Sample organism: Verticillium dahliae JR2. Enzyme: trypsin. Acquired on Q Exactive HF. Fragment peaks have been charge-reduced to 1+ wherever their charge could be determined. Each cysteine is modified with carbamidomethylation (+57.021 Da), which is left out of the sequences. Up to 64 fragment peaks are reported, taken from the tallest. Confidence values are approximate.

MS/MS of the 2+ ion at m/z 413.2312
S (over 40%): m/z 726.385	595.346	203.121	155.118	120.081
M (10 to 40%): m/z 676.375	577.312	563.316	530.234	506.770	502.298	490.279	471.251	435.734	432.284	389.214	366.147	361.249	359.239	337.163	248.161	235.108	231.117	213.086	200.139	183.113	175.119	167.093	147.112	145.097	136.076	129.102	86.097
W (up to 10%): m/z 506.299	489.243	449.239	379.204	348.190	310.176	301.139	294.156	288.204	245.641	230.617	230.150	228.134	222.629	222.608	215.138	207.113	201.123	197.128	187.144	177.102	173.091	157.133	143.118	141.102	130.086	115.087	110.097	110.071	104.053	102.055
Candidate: VMYALTK
ID confidence: high, 99%
Molecular formula: C38H64N8O10S
Monoisotopic mass: 824.4466 Da
Mass error: +1.5 ppm
Share of listed intensity explained: 43%
Backbone bonds with an ion: 6 of 6
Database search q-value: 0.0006
Protein: 40S ribosomal protein S18 (BJF96_g1810, A0A2J8EQ20)
Location: 28-34
Precursor neutral mass: 824.448 Da
Order not shown by the fragments: none
Fragment ions:
- y1, 147.112
- y2, 248.161
- y3, 361.249
- y4, 432.284
- y5, 595.346
- y6, 726.385
- b2, 231.117
- y1-H2O, 129.102
- y1-NH3, 130.086
- y2-H2O, 230.150
- a2, 203.121
- internal YAL, 348.190
- internal MYA, 366.147
- internal YALT, 449.239
- L/I immonium, 86.097
- M immonium, 104.053
- Y immonium, 136.076